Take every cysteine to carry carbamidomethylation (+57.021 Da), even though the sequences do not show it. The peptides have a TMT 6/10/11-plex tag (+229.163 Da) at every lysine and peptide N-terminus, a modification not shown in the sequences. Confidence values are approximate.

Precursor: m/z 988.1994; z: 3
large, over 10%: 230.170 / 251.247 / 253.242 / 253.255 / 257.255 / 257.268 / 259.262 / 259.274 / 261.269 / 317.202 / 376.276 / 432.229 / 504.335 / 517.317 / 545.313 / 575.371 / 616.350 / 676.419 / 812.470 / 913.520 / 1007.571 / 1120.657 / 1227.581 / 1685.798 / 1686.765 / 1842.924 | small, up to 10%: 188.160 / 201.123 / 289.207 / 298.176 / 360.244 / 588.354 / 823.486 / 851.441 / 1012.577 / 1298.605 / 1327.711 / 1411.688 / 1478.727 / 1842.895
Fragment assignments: y1 376.28 | y2 504.34 | y3 575.37 | y4 676.42 | y5 823.49 | y7 1007.57 | y8 1120.66 | b1 317.20 | b2 432.23 | b3 545.31 | b4 616.35 | b6 812.47 | b7 913.52 | b8 1012.58 | b15 1842.92 | a1 289.21 | a3 517.32 | a4 588.35 | int(PVT) 298.18 | intact tag 230.17
Plausible peptides:
#1 SDIAPVTVTVDRDEDIPSFTAQK (prob. 99%)
Precursor mass error: +2.1 ppm | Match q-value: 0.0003 | Source protein: Protocadherin Fat 4 (MGAL_10B050667, A0A8B6C553) | Location: 2851-2873 | Protein's organism: Mytilus galloprovincialis | Residues whose order the peaks leave open: P5-V6, T9-D15, P17-S18

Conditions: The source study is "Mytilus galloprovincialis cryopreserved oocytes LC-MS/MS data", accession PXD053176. Sample species: Mytilus galloprovincialis. Conditions of this sample: material: oocytes; multiplexed conditions: seawater control, DMSO 1.5 M, ethylene glycol 1.5 M, each cryoprotectant with flash freezing or monitored slow freezing; fraction: 4. Digestion: trypsin. Tandem mass spectra were obtained on LTQ Orbitrap Elite.